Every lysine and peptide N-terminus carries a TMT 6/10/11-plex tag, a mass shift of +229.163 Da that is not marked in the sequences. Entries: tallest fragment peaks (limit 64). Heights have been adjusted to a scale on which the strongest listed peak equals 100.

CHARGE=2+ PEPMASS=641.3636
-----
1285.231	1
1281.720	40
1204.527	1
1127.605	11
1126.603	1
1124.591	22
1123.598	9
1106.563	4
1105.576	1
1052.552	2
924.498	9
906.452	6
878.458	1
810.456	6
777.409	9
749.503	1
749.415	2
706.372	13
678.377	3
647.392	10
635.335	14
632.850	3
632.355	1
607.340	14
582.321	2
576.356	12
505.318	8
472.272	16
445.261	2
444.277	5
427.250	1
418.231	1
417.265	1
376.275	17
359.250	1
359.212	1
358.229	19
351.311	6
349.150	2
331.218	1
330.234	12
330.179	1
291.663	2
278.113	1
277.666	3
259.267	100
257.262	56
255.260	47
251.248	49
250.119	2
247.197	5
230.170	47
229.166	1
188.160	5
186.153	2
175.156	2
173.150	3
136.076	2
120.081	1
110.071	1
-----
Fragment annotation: y1 +K 376.28; y2 +E 505.32; y3 +A 576.36; y4 +A 647.39; y5 +Y 810.46; y6 +N 924.50; b1 +Q 358.23; b2 +N 472.27; b3 +Y 635.34; b4 +A 706.37; b5 +A 777.41; b6 +E 906.45; y1-17 359.25; a1 330.23; a2 444.28; a3 607.34; a4 678.38; a5 749.42; a6 878.46; prec-18^2 632.36; prec-17^2 632.85; prec 1281.72; internal-NYA 349.15; imm(Y) 136.08; tag ion 230.17
Leading candidate: QNYAAEK (confident, 99%)
Modifications: only the fixed ones
Formula: C51[13C]8H94N12[15N]2O17
Share of listed intensity explained: 44%
Bonds covered: 6 of 6
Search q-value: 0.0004
Protein: Late embryogenesis abundant protein ECP63-like domain-containing protein (KIW84_031478, A0A9D4XRX4)
Position in protein: 251-257
Organism: Pisum sativum
Neutral mass: 1280.713 Da
Residues the ladder does not order: none

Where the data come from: Origin (species): Lathyrus oleraceus subsp. oleraceus. Digested with trypsin. The instrument in this experiment was Q Exactive.